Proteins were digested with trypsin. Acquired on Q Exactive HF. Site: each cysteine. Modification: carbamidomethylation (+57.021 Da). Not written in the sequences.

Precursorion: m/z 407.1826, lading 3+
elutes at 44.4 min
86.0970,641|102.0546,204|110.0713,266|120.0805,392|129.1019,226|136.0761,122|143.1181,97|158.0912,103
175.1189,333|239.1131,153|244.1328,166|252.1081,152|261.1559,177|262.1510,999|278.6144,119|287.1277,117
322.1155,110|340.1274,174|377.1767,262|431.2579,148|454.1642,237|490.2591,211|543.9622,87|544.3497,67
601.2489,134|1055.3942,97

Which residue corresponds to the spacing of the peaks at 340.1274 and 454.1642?
Taking the difference yields 114.0368, in agreement with asparagine (N), residue mass 114.0429.

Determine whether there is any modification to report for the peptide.
No modification to report.

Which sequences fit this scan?
1. SDHNFELDSR [99%]

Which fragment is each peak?
86.0970 is L/I immonium, 102.0546 is E immonium, 110.0713 is H immonium, 120.0805 is F immonium, 158.0912 is y1-NH3, 175.1189 is y1, 252.1081 is int HN, 262.1510 is y2, 322.1155 is b3-H2O, 340.1274 is b3, 377.1767 is y3, 454.1642 is b4, 490.2591 is y4

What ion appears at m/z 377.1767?
Ion: y3. m/z: 377.1767. Corresponds to the last 3 residues (DSR), charge 1+.